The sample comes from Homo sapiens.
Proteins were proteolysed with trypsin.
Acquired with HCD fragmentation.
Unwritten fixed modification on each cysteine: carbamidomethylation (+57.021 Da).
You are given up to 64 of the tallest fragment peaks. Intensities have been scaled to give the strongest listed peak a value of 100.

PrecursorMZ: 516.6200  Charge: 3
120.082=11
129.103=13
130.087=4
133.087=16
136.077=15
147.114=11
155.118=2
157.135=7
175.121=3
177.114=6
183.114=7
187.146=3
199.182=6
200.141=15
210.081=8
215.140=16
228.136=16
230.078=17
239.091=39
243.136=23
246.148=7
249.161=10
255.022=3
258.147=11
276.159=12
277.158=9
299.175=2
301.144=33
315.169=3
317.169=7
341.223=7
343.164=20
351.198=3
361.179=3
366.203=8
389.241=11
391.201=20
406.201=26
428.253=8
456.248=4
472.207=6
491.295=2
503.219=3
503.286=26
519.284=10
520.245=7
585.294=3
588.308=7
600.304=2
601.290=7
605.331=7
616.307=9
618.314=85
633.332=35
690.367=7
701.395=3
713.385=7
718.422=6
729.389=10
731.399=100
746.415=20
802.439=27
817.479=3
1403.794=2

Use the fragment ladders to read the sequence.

A neutral mass of 1546.838 Da follows from the precursor at m/z 516.6200 with charge 3+.

Stepping through the y ions from the C-terminus, beginning from water plus a proton (19.018):
y1 147.114: +128.096 = K
y2 276.159: +129.045 = E
y3 389.241: +113.082 = L/I
y4 503.286: +114.045 = N
y5 618.314: +115.028 = perhaps D
y6 731.399: +113.085 = L/I
y7 802.439: +71.040 = A
Intact peptide (MH+) less the final y ion: 745.41 = an open gap

b-ion ladder, read starting at the N-terminus, from a single proton (1.007):
b2 243.136: +242.129 = a gap (could be E + L/I, or K + N, in either order)
b3 406.201: +163.065 = Y
b4 519.284: +113.083 = L/I
b5 633.332: +114.048 = N
b6 746.415: +113.083 = L/I

The steps fix {242.129}YLNLAL{115.028}NLEK, where a mass stands for residues that they leave open. I and L are not distinguished.

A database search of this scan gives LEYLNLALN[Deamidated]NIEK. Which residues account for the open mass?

The gap of 242.129 is LE, calculated 242.127.
The gap of 115.028 is N[Deamidated], calculated 115.027.
Total: 1546.824 Da calculated, 1546.838 Da from the precursor.

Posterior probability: 98%
Assignments:
147.114	y1
276.159	y2
389.241	y3
503.286	y4
618.314	y5
731.399	y6
366.203	y6^2+
802.439	y7
243.136	b2
406.201	b3
519.284	b4
633.332	b5
746.415	b6
129.103	y1-18
130.087	y1-17
258.147	y2-18
600.304	y5-18
601.290	y5-17
301.144	y5-17^2+
713.385	y6-18
616.307	b5-17
729.389	b6-17
215.140	a2
605.331	a5
718.422	a6
200.141	internal LN-28
228.136	internal LN
230.078	internal N[Deamidated]N
249.161	internal YL-28
277.158	internal YL
299.175	internal NLA
341.223	internal LNL
343.164	internal LN[Deamidated]N
391.201	internal YLN
456.248	internal LN[Deamidated]NI
472.207	internal N[Deamidated]NIE
520.245	internal EYLN
136.077	imm Y